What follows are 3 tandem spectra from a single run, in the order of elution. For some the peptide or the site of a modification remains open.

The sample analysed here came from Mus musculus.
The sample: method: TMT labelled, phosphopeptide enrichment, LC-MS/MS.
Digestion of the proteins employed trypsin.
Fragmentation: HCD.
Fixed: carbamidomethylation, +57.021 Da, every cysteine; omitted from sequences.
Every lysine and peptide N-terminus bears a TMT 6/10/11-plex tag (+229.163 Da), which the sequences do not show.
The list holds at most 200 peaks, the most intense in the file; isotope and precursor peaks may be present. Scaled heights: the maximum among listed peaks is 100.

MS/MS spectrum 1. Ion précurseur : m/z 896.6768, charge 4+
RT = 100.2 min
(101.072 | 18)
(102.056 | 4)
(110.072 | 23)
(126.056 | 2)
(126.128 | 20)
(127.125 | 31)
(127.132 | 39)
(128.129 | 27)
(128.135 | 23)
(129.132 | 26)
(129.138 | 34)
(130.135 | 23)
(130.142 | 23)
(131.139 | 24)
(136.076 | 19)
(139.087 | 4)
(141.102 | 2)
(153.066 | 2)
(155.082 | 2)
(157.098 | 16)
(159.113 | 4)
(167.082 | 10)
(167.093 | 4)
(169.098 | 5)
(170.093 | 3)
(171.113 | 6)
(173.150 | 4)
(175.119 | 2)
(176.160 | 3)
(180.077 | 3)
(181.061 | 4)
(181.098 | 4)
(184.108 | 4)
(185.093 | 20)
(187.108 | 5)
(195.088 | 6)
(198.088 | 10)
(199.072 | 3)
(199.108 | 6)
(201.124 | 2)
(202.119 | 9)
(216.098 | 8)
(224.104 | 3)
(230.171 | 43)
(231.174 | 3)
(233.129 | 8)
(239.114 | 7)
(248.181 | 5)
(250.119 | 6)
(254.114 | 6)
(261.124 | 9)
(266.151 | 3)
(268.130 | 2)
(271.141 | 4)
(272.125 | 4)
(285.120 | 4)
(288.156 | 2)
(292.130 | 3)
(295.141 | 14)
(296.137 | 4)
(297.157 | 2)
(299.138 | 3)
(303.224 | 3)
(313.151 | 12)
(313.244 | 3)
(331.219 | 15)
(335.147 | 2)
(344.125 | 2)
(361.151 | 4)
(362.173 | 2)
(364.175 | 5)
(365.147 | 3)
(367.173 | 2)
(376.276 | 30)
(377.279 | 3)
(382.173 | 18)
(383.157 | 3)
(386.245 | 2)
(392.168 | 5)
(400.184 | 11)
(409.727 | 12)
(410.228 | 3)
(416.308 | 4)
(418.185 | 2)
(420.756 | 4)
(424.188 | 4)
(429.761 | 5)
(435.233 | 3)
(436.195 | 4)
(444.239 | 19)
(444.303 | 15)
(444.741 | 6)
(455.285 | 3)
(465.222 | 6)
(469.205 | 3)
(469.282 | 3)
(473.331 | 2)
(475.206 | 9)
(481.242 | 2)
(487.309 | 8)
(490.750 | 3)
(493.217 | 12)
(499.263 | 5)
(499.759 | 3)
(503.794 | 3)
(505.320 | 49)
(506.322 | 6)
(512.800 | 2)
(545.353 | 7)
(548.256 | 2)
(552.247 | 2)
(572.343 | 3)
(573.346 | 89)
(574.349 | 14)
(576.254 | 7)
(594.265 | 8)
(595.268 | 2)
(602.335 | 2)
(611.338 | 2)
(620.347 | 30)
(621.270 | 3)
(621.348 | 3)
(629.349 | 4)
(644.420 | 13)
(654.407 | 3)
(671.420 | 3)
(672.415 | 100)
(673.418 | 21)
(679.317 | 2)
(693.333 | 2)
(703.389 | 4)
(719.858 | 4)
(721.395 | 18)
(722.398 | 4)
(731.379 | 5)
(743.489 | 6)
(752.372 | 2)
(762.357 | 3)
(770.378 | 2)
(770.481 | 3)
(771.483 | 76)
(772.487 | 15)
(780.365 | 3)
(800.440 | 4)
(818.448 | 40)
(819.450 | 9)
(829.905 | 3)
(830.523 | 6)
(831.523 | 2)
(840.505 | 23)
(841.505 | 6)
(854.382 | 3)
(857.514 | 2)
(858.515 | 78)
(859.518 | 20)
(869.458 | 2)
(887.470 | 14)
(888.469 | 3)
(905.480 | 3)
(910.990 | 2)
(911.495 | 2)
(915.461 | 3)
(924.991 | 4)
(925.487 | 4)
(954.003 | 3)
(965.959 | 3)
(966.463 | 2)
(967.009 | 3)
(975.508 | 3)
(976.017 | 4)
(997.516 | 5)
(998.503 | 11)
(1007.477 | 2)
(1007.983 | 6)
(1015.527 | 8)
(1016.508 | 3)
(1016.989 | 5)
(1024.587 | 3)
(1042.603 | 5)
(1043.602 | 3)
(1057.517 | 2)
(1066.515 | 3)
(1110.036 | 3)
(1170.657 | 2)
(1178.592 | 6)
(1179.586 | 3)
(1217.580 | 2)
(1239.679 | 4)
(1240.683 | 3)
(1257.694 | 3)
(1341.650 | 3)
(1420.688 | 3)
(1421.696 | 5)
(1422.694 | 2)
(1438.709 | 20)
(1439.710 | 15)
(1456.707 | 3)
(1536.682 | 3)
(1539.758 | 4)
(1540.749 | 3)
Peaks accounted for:
- y1, 376.276
- y2, 505.320
- y3, 620.347
- y4, 721.395
- y5, 818.448
- y5 2+, 409.727
- y10, 1536.682
- b1, 331.219
- b2, 444.303
- b3, 573.346
- b4, 672.415
- b5, 771.483
- b6, 858.515
- b8, 1042.603
- b9, 1170.657
- b10, 1257.694
- y2-H2O, 487.309
- y3-H2O, 602.335
- y4-H2O, 703.389
- y5-H2O, 800.440
- y6-H3PO4, 887.470
- y6-H3PO4 2+, 444.239
- y7-H3PO4, 1015.527
- y7-H2O 2+, 548.256
- y8-H3PO4, 1178.592
- y9-H3PO4, 1341.650
- y10-H3PO4, 1438.709
- y10-H3PO4 2+, 719.858
- y11-H3PO4, 1539.758
- y11-H3PO4 2+, 770.378
- b4-H2O, 654.407
- b6-H2O, 840.505
- b8-H2O, 1024.587
- b10-H2O, 1239.679
- b17-H3PO4 2+, 924.991
- b18-H3PO4 2+, 975.508
- a1, 303.224
- a2, 416.308
- a3, 545.353
- a4, 644.420
- a5, 743.489
- a6, 830.523
- SP-CO internal, 157.098
- VS-CO internal, 159.113
- SP-H2O internal, 167.082
- GH-CO internal, 167.093
- VS-H2O internal, 169.098
- TP-CO internal, 171.113
- TP-H2O internal, 181.098
- SP internal, 185.093
- VS internal, 187.108
- GH internal, 195.088
- SQ-H2O internal, 198.088
- TP internal, 199.108
- VT internal, 201.124
- SQ internal, 216.098
- PY-CO internal, 233.129
- HT internal, 239.114
- SPS-H2O internal, 254.114
- PY internal, 261.124
- SPS internal, 272.125
- SVT internal, 288.156
- YQ internal, 292.130
- PSQ-H2O internal, 295.141
- GHT internal, 296.137
- PSQ internal, 313.151
- TPY internal, 362.173
- AGHT internal, 367.173
- SPSQ internal, 400.184
- PYY internal, 424.188
- PYYQ internal, 552.247
- Imm-Q, 101.072
- Imm-E, 102.056
- Imm-H, 110.072
- Imm-Y, 136.076
- tag ion, 230.171
- reporter ion, 126.128
- reporter ion, 127.125
- reporter ion, 127.132
- reporter ion, 128.129
- reporter ion, 128.135
- reporter ion, 129.132
- reporter ion, 129.138
- reporter ion, 130.135
- reporter ion, 130.142
- reporter ion, 131.139
- tag ion iso1, 231.174
- y1 iso1, 377.279
- y5 2+ iso1, 410.228
- y6-H3PO4 2+ iso1, 444.741
- y2 iso1, 506.322
- b3 iso1, 574.349
- y3 iso1, 621.348
- b4 iso1, 673.418
- y4 iso1, 722.398
- b5 iso1, 772.487
- y5 iso1, 819.450
- a6 iso1, 831.523
- b6-H2O iso1, 841.505
- b6 iso1, 859.518
- y6-H3PO4 iso1, 888.469
- b17-H3PO4 2+ iso1, 925.487
- b18-H3PO4 2+ iso1, 976.017
- b8 iso1, 1043.602
- y8-H3PO4 iso1, 1179.586
- b10-H2O iso1, 1240.683
- y10-H3PO4 iso1, 1439.710
- y11-H3PO4 iso1, 1540.749
Call: TLEVVSPSQSVTGS(+79.97)AGHTPYYQS(+79.97)PTDEK
Reliability: toss-up, 40%
Not ruled out: TLEVVSPSQSVT(+79.97)GSAGHTPYYQS(+79.97)PTDEK - long shot, 35%; TLEVVSPSQS(+79.97)VTGSAGHTPYYQS(+79.97)PTDEK - long shot, 20%

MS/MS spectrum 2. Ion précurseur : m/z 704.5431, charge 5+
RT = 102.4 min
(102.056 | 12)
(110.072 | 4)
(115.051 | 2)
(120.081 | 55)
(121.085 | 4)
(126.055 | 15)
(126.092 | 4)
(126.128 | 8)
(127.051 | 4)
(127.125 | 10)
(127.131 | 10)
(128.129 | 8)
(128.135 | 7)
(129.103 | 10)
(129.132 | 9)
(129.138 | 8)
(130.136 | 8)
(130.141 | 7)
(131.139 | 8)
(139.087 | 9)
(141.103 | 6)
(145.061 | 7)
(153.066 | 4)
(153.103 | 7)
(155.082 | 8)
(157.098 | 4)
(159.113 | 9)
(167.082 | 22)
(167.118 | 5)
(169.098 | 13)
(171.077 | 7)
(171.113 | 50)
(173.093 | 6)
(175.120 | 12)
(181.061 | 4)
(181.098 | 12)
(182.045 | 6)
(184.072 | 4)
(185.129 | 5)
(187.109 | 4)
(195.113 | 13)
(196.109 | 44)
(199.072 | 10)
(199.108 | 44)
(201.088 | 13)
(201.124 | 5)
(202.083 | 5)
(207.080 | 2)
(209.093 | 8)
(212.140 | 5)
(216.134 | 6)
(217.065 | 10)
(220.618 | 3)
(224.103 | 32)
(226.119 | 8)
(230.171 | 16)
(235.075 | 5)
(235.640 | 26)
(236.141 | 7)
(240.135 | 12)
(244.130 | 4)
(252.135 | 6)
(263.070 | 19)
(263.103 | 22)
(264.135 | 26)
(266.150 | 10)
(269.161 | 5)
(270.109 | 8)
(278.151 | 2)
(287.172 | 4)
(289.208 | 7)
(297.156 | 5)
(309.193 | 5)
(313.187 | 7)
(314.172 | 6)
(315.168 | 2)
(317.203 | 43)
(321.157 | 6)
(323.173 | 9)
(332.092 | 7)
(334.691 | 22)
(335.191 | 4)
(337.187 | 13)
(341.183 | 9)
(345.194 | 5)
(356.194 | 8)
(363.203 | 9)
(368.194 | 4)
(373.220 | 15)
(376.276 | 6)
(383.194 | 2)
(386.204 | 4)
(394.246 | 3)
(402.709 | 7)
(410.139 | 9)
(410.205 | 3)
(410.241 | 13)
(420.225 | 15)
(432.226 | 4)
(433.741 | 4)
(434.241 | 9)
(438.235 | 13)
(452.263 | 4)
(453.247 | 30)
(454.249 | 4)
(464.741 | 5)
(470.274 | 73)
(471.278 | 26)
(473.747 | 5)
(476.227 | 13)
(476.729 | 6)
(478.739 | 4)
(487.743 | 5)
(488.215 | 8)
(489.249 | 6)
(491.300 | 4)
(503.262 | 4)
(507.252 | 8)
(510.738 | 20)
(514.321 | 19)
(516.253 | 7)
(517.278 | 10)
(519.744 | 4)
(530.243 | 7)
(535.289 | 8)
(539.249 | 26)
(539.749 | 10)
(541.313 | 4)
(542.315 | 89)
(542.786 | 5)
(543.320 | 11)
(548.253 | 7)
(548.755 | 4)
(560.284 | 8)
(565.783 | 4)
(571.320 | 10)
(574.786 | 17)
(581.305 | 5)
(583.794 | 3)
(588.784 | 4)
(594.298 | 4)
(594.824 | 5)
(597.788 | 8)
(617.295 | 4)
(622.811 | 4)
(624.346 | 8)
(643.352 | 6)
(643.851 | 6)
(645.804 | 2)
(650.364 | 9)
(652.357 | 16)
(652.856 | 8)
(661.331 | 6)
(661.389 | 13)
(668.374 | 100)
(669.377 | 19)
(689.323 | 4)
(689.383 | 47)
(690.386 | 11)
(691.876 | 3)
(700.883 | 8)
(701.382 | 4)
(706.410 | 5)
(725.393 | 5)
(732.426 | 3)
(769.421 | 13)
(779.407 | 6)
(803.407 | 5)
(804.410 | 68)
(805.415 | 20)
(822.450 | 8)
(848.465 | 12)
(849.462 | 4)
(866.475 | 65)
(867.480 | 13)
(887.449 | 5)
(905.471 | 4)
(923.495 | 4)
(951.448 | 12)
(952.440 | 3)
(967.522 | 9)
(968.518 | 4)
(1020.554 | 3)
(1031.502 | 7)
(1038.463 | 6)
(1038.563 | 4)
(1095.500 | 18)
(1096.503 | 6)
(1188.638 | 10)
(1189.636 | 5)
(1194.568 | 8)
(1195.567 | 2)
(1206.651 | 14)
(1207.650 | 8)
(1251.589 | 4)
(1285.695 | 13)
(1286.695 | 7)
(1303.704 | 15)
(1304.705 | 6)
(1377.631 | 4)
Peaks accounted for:
- y1, 175.120
- y3, 373.220
- y4, 470.274
- y4 2+, 235.640
- y5, 571.320
- y6, 668.374
- y6 2+, 334.691
- y7, 769.421
- y8, 866.475
- y8 2+, 433.741
- y9, 967.522
- y10, 1038.563
- y12, 1206.651
- y13, 1303.704
- y13 2+, 652.357
- y14 2+, 700.883
- y17 2+, 822.450
- b1, 317.203
- b4, 542.315
- b5, 689.383
- b6, 804.410
- b7, 951.448
- b9, 1095.500
- b10, 1194.568
- b11, 1251.589
- y3-NH3, 356.194
- y4-H2O, 452.263
- y4-NH3, 453.247
- y6-H2O, 650.364
- y8-H2O, 848.465
- y10-H2O, 1020.554
- y12-H2O, 1188.638
- y12-H2O 2+, 594.824
- y13-H2O, 1285.695
- y13-H2O 2+, 643.352
- y14-H2O 2+, 691.876
- b7-CH4SO, 887.449
- b9-CH4SO, 1031.502
- b13-H3PO4, 1377.631
- a1, 289.208
- a4, 514.321
- a5, 661.389
- GG internal, 115.051
- SG-H2O internal, 127.051
- GV-CO internal, 129.103
- PA-CO internal, 141.103
- SG internal, 145.061
- PG internal, 155.082
- GV internal, 157.098
- SV-CO internal, 159.113
- PP-CO internal, 167.118
- PA internal, 169.098
- TP-CO internal, 171.113
- AT internal, 173.093
- TP-H2O internal, 181.098
- LA internal, 185.129
- SV internal, 187.109
- PP internal, 195.113
- TP internal, 199.108
- AE internal, 201.088
- M(+15.99)S-CO internal, 207.080
- M(+15.99)S-H2O internal, 217.065
- PGA internal, 226.119
- M(+15.99)S internal, 235.075
- PAA internal, 240.135
- SGV internal, 244.130
- DM(+15.99) internal, 263.070
- FD internal, 263.103
- PPA internal, 266.150
- LAE internal, 314.172
- PPAA internal, 337.187
- VGSP internal, 341.183
- PPPA internal, 363.203
- FDM(+15.99) internal, 410.139
- PPPAA internal, 434.241
- PPAAT internal, 438.235
- PGAFD internal, 488.215
- PPPAAT internal, 535.289
- Imm-E, 102.056
- Imm-F, 120.081
- tag ion, 230.171
- reporter ion, 126.128
- reporter ion, 127.125
- reporter ion, 127.131
- reporter ion, 128.129
- reporter ion, 128.135
- reporter ion, 129.132
- reporter ion, 129.138
- reporter ion, 130.136
- reporter ion, 130.141
- reporter ion, 131.139
- Imm-F iso1, 121.085
- y4 2+ iso1, 236.141
- y6 2+ iso1, 335.191
- y4-NH3 iso1, 454.249
- y4 iso1, 471.278
- b4 iso1, 543.320
- y13-H2O 2+ iso1, 643.851
- y13 2+ iso1, 652.856
- y6 iso1, 669.377
- b5 iso1, 690.386
- y14 2+ iso1, 701.382
- b6 iso1, 805.415
- y8-H2O iso1, 849.462
- y8 iso1, 867.480
- y9 iso1, 968.518
- b9 iso1, 1096.503
- y12-H2O iso1, 1189.636
- b10 iso1, 1195.567
- y12 iso1, 1207.650
- y13-H2O iso1, 1286.695
- y13 iso1, 1304.705
Call: SPGAFDM(+15.99)SGVGGS(+79.97)LAESVGSPPPAATPTPTPPTR
Reliability: toss-up, 45%
Not ruled out: SPGAFDM(+15.99)SGVGGSLAESVGS(+79.97)PPPAATPTPTPPTR - long shot, 35%; SPGAFDM(+15.99)SGVGGSLAES(+79.97)VGSPPPAATPTPTPPTR - long shot, 15%

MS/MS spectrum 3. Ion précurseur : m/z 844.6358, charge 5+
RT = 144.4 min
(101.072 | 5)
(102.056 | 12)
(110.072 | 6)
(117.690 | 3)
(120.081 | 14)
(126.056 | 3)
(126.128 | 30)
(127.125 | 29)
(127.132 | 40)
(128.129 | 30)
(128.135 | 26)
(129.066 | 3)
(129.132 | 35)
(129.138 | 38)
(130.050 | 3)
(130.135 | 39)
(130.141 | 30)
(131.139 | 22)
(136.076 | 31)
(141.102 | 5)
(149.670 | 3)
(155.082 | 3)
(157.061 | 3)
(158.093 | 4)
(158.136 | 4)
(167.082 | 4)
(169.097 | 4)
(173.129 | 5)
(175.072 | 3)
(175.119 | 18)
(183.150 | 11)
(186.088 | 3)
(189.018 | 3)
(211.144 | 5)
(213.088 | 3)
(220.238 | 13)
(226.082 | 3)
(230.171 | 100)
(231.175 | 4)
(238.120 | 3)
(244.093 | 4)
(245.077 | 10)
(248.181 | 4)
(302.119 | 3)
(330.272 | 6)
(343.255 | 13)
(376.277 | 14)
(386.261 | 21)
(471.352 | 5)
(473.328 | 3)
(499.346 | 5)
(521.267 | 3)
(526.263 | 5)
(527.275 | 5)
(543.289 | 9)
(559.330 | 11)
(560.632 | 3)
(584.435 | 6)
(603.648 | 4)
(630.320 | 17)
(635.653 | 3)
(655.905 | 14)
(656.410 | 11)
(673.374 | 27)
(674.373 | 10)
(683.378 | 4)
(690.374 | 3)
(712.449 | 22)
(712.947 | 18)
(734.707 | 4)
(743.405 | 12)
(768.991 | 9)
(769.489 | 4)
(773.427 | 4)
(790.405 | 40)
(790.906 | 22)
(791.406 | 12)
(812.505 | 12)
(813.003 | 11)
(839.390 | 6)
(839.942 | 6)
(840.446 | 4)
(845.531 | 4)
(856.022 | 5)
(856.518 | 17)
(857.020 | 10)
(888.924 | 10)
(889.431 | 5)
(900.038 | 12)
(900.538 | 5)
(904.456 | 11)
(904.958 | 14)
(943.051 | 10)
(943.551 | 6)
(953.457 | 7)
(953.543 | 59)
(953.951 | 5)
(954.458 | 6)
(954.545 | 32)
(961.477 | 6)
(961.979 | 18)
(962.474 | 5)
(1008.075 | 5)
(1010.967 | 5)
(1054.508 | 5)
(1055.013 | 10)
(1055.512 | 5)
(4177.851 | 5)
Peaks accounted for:
- y1, 175.119
- y5, 543.289
- y6, 630.320
- y7, 743.405
- y9, 953.543
- y10 2+, 655.905
- y11 2+, 712.449
- y12 2+, 768.991
- y13 2+, 812.505
- y14 2+, 856.022
- y16 2+, 943.051
- b1, 343.255
- b3, 559.330
- b4, 673.374
- b10 2+, 839.390
- b11 2+, 888.924
- b12 2+, 953.457
- y1-NH3, 158.093
- y5-NH3, 526.263
- b10-H3PO4 2+, 790.405
- b11-H3PO4 2+, 839.942
- b12-H3PO4 2+, 904.456
- b13-H3PO4 2+, 961.477
- b15-H3PO4 2+, 1054.508
- PA-CO internal, 141.102
- SS-H2O internal, 157.061
- PA internal, 169.097
- SS internal, 175.072
- PL-CO internal, 183.150
- NA internal, 186.088
- PL internal, 211.144
- EN-H2O internal, 226.082
- EN internal, 244.093
- DE internal, 245.077
- LK internal, 471.352
- ILK internal, 584.435
- Imm-E, 102.056
- Imm-Y, 136.076
- tag ion, 230.171
- reporter ion, 126.128
- reporter ion, 127.125
- reporter ion, 127.132
- reporter ion, 128.129
- reporter ion, 128.135
- reporter ion, 129.132
- reporter ion, 129.138
- reporter ion, 130.135
- reporter ion, 130.141
- reporter ion, 131.139
- tag ion iso1, 231.175
- y10 2+ iso1, 656.410
- b4 iso1, 674.373
- y11 2+ iso1, 712.947
- y12 2+ iso1, 769.489
- b10-H3PO4 2+ iso1, 790.906
- b10-H3PO4 2+ iso2, 791.406
- y13 2+ iso1, 813.003
- b11-H3PO4 2+ iso1, 840.446
- b11 2+ iso1, 889.431
- b12-H3PO4 2+ iso1, 904.958
- y16 2+ iso1, 943.551
- b12 2+ iso1, 953.951
- b12 2+ iso2, 954.458
- y9 iso1, 954.545
- b15-H3PO4 2+ iso1, 1055.013
- b15-H3PO4 2+ iso2, 1055.512
Call: ISENYS(+79.97)DKSDVENADESSSSILKPLISPAAER
Reliability: likely, 70%
Not ruled out: ISENYSDKS(+79.97)DVENADESSSSILKPLISPAAER - long shot, 25%